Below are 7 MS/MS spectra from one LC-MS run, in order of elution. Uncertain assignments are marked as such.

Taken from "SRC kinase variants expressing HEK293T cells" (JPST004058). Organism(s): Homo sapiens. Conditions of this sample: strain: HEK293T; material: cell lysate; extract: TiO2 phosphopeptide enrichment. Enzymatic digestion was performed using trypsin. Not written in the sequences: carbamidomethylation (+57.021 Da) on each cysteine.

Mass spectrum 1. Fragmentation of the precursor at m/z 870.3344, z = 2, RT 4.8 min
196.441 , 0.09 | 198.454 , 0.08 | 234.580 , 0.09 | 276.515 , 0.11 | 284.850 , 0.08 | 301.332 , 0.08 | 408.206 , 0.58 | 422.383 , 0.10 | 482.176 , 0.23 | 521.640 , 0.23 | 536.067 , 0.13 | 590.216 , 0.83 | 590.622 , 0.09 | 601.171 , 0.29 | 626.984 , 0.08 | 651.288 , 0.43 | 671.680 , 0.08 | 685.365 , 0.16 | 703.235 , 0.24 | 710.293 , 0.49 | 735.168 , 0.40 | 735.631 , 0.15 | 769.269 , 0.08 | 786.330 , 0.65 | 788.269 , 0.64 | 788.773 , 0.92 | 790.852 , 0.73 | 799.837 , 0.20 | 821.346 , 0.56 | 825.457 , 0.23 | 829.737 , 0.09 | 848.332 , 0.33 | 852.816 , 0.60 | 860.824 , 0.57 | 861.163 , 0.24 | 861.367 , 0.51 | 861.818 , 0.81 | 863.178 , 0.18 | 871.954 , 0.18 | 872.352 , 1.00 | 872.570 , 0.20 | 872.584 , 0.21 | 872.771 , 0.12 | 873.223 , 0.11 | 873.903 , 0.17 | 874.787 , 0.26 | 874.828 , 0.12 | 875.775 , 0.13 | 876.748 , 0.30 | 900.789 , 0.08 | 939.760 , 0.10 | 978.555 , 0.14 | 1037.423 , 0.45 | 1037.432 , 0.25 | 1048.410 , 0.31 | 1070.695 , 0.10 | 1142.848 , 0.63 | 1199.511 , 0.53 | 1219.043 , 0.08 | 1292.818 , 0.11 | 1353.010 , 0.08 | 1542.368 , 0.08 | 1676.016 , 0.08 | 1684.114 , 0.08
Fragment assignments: 408.206 (y4), 703.235 (b5), 788.269 (b12-H2O 2+), 788.773 (b12-NH3 2+), 821.346 (precursor-H3PO4 2+), 861.818 (precursor-NH3 2+), 1037.432 (y8)
Suggested sequence: KTDY(+79.97)DTREY(+79.97)SSSK
Posterior probability: 45%
Alternative assignments: KTDY(+79.97)DT(+79.97)REYSSSK 5%; KT(+79.97)DYDTREY(+79.97)SSSK 5%; none of these 45%
Same sequence; the site is what is uncertain.

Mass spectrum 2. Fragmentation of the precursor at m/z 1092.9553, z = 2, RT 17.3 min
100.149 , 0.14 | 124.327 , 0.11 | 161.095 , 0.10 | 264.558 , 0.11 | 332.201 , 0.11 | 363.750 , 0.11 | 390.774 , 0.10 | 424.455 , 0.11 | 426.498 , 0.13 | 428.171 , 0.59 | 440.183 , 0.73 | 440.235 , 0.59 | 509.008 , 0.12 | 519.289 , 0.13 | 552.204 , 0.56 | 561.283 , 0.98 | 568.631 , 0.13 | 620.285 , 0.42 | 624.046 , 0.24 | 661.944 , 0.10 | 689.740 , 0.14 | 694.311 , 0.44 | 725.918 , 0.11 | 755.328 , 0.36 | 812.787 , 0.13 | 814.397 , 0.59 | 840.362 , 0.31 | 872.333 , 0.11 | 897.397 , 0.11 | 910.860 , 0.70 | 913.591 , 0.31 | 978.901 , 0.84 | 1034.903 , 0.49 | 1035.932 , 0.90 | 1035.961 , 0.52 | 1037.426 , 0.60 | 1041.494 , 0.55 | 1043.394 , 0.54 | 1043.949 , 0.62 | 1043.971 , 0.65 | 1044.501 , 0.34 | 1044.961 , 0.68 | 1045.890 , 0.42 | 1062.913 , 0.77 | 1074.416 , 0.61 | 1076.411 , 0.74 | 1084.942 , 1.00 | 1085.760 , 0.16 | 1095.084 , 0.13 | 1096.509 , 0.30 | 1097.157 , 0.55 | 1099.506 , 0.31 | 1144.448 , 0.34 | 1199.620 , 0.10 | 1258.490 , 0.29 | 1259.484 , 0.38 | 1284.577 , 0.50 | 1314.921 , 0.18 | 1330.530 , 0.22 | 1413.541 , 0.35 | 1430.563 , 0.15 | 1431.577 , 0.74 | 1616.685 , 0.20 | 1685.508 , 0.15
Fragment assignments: 440.183 (b4), 552.204 (b5-NH3), 620.285 (y5), 755.328 (b7), 978.901 (y18 2+), 1035.932 (y19 2+), 1043.971 (precursor-H3PO4 2+), 1144.448 (y10), 1258.490 (y11), 1259.484 (y11 M+1), 1284.577 (b13), 1413.541 (y13-NH3), 1430.563 (y13), 1616.685 (y15)
Suggested sequence: NNPNESVTANAATNS(+79.97)PSCTR
Posterior probability: 75%
Alternative assignments: NNPNESVTANAAT(+79.97)NSPSCTR 10%
Same sequence; the site is what is uncertain.

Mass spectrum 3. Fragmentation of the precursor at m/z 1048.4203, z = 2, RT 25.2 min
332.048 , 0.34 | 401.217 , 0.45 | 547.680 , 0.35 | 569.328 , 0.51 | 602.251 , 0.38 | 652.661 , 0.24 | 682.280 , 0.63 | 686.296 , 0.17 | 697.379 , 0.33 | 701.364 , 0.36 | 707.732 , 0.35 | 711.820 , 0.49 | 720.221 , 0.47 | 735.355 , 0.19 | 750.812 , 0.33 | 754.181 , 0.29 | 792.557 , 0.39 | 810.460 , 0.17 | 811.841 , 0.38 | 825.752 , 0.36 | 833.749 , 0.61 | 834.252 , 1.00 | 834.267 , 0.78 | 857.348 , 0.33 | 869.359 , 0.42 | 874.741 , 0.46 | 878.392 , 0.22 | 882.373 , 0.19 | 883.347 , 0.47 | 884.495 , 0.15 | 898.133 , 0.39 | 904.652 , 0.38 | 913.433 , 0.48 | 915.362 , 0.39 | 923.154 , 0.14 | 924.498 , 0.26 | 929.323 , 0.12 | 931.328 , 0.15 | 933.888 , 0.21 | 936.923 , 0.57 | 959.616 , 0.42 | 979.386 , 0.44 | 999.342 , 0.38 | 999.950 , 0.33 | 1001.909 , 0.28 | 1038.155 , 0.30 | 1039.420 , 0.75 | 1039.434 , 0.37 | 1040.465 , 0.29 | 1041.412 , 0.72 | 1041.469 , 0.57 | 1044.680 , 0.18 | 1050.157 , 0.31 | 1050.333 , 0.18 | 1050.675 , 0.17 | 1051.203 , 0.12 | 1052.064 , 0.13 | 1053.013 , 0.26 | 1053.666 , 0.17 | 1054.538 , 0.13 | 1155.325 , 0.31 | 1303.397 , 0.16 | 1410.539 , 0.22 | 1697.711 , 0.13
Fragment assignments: 686.296 (b6), 697.379 (y6), 810.460 (y7), 924.498 (y8), 929.323 (b7), 1039.420 (precursor-H2O 2+), 1155.325 (b8-NH3), 1410.539 (y10)
Suggested sequence: MTQNPNY(+79.97)Y(+79.97)NLQGISHR
Posterior probability: 90%
Alternative assignments: n/a

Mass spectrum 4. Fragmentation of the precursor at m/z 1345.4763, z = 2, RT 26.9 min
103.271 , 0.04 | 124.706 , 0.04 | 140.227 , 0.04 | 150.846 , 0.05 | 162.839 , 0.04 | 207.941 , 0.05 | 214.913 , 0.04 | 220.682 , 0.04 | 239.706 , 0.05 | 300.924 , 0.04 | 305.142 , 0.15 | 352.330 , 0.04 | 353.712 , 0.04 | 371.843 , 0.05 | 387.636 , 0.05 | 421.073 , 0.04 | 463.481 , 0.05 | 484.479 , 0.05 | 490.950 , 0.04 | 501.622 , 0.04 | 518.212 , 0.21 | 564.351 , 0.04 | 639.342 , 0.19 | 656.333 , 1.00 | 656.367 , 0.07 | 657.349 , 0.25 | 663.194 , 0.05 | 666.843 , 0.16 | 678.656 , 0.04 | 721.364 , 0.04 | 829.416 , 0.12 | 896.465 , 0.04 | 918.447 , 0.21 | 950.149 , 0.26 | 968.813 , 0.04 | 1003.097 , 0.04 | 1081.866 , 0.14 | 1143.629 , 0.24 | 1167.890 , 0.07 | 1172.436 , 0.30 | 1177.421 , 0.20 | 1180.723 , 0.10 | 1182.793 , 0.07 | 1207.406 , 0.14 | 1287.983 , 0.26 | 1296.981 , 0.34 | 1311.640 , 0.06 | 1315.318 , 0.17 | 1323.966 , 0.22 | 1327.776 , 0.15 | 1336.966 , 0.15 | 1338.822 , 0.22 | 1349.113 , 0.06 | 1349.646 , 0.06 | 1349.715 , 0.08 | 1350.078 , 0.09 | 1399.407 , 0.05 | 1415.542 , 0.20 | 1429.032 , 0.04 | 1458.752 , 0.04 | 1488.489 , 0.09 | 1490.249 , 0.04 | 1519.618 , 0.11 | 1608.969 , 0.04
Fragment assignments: 656.333 (y6), 918.447 (y8), 1336.966 (precursor-NH3 2+), 1415.542 (y13), 1488.489 (b14-H3PO4)
Suggested sequence: NY(+79.97)AGEEEEEGSGSS(+79.97)EGFDPPATDR
Posterior probability: 30%
Alternative assignments: NY(+79.97)AGEEEEEGSGS(+79.97)SEGFDPPATDR 10%; NYAGEEEEEGS(+79.97)GSS(+79.97)EGFDPPATDR 10%; none of these 50%
Same sequence; the site is what is uncertain.

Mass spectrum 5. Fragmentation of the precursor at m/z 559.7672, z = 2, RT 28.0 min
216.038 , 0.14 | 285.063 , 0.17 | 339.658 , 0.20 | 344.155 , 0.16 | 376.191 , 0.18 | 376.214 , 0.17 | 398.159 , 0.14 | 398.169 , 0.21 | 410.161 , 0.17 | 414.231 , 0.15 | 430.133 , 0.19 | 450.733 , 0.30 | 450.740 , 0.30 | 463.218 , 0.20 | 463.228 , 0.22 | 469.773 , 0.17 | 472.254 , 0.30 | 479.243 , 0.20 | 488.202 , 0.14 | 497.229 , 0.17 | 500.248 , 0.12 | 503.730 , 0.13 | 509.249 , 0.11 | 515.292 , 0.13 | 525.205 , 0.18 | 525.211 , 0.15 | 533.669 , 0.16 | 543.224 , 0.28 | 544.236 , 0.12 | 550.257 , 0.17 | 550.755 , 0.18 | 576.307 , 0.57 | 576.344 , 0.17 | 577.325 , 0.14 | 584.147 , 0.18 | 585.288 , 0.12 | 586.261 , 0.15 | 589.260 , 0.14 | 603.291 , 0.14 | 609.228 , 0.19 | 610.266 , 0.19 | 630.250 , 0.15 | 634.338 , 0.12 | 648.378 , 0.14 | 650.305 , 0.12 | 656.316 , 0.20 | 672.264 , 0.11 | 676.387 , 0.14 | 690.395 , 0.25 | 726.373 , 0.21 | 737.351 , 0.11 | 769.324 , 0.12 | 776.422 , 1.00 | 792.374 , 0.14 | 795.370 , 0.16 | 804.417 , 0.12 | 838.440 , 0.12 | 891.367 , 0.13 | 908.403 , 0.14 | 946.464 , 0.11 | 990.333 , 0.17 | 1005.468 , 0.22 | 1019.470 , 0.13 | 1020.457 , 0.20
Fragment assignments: 376.191 (y3), 430.133 (b3), 463.228 (y4), 525.211 (b4-H2O), 543.224 (b4), 550.755 (precursor-H2O 2+), 576.307 (y5), 656.316 (b5), 776.422 (y7), 1019.470 (y8)
Suggested sequence: VY(+79.97)SLLSSNR
Posterior probability: 99%
Alternative assignments: n/a

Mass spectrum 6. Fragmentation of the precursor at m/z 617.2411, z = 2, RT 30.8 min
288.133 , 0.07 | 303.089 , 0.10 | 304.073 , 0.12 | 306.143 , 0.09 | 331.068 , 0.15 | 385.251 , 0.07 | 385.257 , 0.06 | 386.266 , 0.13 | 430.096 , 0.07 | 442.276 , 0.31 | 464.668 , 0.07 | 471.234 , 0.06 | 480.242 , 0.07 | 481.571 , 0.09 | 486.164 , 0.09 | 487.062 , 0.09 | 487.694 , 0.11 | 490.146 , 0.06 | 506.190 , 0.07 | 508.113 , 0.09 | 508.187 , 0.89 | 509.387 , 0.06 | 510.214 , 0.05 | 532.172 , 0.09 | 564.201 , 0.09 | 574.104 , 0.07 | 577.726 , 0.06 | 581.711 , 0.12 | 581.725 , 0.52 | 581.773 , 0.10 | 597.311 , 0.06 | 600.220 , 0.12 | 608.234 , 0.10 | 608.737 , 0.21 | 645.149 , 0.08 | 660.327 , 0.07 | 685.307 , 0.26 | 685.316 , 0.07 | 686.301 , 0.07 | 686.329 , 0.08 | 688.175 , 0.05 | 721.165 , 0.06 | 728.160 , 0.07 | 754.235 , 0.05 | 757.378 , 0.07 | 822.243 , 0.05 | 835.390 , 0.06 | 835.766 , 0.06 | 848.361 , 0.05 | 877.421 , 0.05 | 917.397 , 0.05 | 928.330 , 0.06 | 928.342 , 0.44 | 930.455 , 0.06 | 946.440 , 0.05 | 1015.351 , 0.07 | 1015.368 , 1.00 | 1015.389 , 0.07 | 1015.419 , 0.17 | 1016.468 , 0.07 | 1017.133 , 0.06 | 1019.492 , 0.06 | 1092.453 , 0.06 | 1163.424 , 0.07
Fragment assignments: 288.133 (b3-H2O), 306.143 (b3), 331.068 (internal-SY(+79.97)), 385.257 (y3), 442.276 (y4), 464.668 (y6 2+), 508.187 (y7 2+), 581.725 (y8 2+), 608.234 (precursor-H2O 2+), 608.737 (precursor-NH3 2+), 685.307 (y5), 721.165 (internal-FSY(+79.97)Y(+79.97)), 928.342 (y6), 1015.368 (y7)
Suggested sequence: AFSY(+79.97)Y(+79.97)GPLR
Posterior probability: 98%
Alternative assignments: n/a

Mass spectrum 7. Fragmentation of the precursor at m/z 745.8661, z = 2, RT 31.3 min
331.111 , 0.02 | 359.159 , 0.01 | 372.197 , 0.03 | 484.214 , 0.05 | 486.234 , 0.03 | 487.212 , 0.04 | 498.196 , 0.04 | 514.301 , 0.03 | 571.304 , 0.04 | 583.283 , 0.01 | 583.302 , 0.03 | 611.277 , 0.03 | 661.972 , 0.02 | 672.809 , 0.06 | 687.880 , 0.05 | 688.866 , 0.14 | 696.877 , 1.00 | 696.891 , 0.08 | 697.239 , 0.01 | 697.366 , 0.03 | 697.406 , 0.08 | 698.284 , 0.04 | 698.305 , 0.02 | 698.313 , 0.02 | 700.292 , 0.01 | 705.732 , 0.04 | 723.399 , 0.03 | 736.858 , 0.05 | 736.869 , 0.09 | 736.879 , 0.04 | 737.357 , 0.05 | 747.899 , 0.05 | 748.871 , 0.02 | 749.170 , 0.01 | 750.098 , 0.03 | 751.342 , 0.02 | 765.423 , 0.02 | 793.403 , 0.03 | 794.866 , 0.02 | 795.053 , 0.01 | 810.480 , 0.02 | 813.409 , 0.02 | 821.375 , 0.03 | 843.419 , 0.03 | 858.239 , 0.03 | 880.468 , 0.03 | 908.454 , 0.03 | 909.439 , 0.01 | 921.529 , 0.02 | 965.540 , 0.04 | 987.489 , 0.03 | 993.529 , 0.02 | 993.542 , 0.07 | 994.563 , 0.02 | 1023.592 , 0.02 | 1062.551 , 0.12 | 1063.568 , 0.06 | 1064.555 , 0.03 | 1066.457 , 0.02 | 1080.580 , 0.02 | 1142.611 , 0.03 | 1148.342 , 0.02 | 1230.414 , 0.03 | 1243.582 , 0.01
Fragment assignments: 484.214 (b4), 498.196 (y4), 583.283 (b5), 611.277 (y5), 672.809 (b12 2+), 696.877 (precursor-H3PO4 2+), 698.313 (y6), 736.858 (precursor-H2O 2+), 737.357 (precursor-NH3 2+), 810.480 (y8-H3PO4), 880.468 (b8), 908.454 (y8), 965.540 (a9), 993.542 (b9), 1062.551 (b10-H2O), 1080.580 (b10)
Suggested sequence: RPDDVPLSLSPS(+79.97)K
Posterior probability: 60%
Alternative assignments: RPDDVPLSLS(+79.97)PSK 40%
Same sequence; the site is what is uncertain.